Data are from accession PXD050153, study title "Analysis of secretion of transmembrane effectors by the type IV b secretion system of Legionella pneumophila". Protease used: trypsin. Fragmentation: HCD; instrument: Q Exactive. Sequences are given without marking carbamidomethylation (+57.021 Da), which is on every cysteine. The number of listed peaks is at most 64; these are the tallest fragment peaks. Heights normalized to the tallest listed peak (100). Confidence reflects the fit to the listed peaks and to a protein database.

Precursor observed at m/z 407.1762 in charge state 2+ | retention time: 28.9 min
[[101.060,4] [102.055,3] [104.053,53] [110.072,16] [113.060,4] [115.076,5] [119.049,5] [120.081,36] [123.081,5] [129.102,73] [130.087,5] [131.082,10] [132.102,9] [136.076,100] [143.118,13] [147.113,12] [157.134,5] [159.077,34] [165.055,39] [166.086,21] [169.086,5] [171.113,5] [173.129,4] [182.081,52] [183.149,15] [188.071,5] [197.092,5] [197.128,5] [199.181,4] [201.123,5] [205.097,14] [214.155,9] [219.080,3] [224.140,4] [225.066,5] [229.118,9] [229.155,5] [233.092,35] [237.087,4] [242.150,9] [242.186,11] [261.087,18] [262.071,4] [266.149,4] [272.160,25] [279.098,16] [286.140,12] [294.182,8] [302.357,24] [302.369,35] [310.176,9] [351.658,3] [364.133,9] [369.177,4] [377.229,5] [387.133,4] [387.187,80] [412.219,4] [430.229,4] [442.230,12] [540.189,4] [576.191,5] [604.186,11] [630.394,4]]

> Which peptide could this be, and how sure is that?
{"TGLDMNY": "strong"}

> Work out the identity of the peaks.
[(104.053, "immonium M"), (131.082, "a2"), (136.076, "immonium Y"), (159.077, "b2"), (182.081, "y1"), (272.160, "b3"), (279.098, "y2-NH3"), (286.140, "int GLD"), (369.177, "b4-H2O"), (387.187, "b4")]

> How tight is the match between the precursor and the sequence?
The theoretical value, m/z 407.1760, yields a relative error of +0.5 ppm.